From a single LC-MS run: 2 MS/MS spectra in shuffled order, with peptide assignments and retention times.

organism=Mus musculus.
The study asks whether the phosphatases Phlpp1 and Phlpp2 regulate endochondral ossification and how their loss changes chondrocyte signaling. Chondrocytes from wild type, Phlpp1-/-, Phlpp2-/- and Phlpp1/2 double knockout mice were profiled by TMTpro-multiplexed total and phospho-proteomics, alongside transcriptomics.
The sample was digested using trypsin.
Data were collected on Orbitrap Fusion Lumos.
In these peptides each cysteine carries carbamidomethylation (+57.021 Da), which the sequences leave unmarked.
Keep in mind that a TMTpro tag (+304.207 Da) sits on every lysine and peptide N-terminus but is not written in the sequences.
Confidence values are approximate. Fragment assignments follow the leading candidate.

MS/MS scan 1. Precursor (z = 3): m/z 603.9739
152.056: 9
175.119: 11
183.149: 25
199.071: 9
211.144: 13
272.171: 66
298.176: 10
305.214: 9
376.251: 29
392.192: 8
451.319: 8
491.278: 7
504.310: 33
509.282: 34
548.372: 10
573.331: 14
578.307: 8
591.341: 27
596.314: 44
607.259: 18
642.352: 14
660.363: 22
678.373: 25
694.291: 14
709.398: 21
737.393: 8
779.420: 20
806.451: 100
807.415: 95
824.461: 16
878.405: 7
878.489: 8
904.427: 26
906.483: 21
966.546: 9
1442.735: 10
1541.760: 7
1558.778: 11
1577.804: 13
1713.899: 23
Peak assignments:
m/z 806.451: y8-H3PO4
m/z 807.415: b5
m/z 272.171: y2
m/z 596.314: y6-H3PO4
m/z 509.282: y5-H3PO4
m/z 504.310: b2
m/z 376.251: b1
m/z 591.341: b3
m/z 904.427: y8
m/z 678.373: b4
m/z 183.149: int PL-CO
m/z 660.363: b4-H2O
m/z 709.398: y7-H3PO4
m/z 906.483: b6
m/z 779.420: a5
m/z 607.259: y5
m/z 694.291: y6
m/z 573.331: b3-H2O
m/z 211.144: int PL
m/z 175.119: y1
m/z 298.176: int PLS
m/z 305.214: cleaved tag
m/z 878.489: a6
Interpretation: AQSSEVPLSPAS(ph)PR
How sure: 99%
RT: 62.8 min

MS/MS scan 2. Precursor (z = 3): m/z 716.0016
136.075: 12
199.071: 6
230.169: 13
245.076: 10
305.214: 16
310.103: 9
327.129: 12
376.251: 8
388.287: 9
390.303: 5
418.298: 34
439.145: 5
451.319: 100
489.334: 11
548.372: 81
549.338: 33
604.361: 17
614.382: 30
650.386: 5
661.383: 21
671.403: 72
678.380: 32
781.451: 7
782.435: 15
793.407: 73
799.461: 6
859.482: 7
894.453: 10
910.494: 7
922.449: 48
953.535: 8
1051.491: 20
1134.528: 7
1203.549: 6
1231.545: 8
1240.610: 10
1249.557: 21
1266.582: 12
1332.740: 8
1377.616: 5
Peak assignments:
m/z 451.319: y1
m/z 793.407: b4
m/z 671.403: y3
m/z 922.449: b5
m/z 418.298: b1
m/z 549.338: b2
m/z 678.380: b3
m/z 614.382: y2
m/z 1249.557: b8-H3PO4
m/z 1051.491: b6
m/z 305.214: cleaved tag
m/z 782.435: y4-NH3
m/z 136.075: imm Y
m/z 894.453: a5
m/z 245.076: int ED
m/z 1134.528: b7-H3PO4
m/z 781.451: y4-H2O
m/z 799.461: y4
m/z 1377.616: b9-H3PO4
m/z 650.386: a3
m/z 390.303: a1
Interpretation: LMEDEET(ph)DQGYK
How sure: 99%
RT: 76.3 min